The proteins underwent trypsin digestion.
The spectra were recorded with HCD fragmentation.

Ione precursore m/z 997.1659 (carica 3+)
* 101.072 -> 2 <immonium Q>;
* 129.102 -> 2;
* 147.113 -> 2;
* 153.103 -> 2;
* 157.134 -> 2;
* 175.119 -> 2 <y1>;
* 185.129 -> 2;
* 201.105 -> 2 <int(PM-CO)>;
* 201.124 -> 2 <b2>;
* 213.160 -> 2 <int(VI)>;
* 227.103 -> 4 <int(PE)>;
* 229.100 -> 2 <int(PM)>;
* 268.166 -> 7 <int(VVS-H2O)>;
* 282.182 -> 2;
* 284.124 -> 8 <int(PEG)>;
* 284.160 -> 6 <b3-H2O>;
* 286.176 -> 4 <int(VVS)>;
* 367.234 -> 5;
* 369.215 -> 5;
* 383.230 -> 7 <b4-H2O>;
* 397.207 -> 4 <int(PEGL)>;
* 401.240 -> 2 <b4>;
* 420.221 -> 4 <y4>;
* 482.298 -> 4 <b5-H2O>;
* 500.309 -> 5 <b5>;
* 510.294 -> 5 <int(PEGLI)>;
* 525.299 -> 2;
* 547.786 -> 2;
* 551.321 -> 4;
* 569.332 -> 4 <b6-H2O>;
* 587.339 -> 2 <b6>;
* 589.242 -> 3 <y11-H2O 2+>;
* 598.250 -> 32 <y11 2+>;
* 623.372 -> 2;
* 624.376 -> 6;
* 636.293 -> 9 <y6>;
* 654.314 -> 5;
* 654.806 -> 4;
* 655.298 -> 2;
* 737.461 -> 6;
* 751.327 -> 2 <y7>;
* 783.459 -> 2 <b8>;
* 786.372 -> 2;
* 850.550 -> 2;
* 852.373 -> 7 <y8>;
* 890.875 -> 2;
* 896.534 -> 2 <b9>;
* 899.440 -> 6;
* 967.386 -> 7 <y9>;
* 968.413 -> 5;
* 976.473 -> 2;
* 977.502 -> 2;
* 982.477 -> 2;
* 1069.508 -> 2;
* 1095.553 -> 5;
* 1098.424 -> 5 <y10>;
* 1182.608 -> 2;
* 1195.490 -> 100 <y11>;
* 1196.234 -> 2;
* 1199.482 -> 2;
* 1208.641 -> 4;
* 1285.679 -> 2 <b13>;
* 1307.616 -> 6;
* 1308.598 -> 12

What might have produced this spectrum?
LSTVVSPVIQSSSPEGLIPMDTDSESASR - 99%

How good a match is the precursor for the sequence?
The m/z calculates to 997.1605, so the error is +5.4 ppm.

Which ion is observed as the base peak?
The ion at m/z 1195.490 is y11, corresponding to the last 11 residues (PMDTDSESASR), charge 1+.

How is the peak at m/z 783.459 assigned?
For m/z 783.459, the assignment is b8: the first 8 residues (LSTVVSPV), charge 1+.

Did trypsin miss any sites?
Count: 0.